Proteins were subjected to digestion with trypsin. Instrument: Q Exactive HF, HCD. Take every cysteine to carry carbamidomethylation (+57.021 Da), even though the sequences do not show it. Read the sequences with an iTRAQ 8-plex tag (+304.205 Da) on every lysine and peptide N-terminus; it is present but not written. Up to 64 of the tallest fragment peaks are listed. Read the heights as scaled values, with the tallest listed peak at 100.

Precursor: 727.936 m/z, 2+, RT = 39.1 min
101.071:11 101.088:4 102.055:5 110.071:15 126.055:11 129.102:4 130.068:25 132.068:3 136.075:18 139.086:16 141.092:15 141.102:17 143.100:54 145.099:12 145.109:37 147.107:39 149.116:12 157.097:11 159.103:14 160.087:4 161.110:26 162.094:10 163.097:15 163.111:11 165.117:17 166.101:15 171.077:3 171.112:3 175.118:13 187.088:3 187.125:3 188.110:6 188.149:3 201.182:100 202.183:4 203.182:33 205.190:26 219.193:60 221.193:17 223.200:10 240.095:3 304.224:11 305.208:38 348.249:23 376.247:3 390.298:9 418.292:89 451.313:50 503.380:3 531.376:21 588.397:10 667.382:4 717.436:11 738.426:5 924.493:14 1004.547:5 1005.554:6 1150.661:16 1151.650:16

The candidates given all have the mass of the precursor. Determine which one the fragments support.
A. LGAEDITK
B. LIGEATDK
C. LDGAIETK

Option B. b and y ions matched in the spectrum: 3 for A, 9 for B and 3 for C.

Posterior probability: 99%
Peak labels:
451.313: y1
667.382: y3
738.426: y4
924.493: y6
418.292: b1
531.376: b2
588.397: b3
717.436: b4
1004.547: b7
390.298: a1
503.380: a2
102.055: E immonium
305.208: tag ion
1005.554: b7 13C